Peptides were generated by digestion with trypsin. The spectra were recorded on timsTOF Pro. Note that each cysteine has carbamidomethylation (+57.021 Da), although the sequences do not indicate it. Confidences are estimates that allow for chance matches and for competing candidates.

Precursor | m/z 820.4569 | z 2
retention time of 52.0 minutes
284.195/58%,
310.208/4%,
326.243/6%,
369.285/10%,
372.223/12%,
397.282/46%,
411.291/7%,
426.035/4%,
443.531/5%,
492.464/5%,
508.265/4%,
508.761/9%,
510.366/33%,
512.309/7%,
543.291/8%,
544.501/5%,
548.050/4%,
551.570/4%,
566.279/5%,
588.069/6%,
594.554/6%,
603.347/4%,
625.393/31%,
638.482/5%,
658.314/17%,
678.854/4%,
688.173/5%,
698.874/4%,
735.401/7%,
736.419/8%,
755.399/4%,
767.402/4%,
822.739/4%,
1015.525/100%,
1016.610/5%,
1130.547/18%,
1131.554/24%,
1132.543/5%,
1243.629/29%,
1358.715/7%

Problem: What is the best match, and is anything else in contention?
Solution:
1. AVILIDPFLN(+0.98)GNPGAK - 0.98

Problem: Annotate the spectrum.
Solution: b3 (284.20), int(VIL) (326.24), a4 (369.29), y4 (372.22), b4 (397.28), y10++ (508.27), b5 (510.37), y6 (543.29), b6 (625.39), y7 (658.31), y13++ (678.85), y14++ (735.40), y10 (1015.53), y11 (1130.55), y11 M+1 (1131.55), y12 (1243.63)

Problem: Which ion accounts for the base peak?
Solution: That peak, m/z 1015.525, is y10: the last 10 residues (PFLNGNPGAK), charge 1+.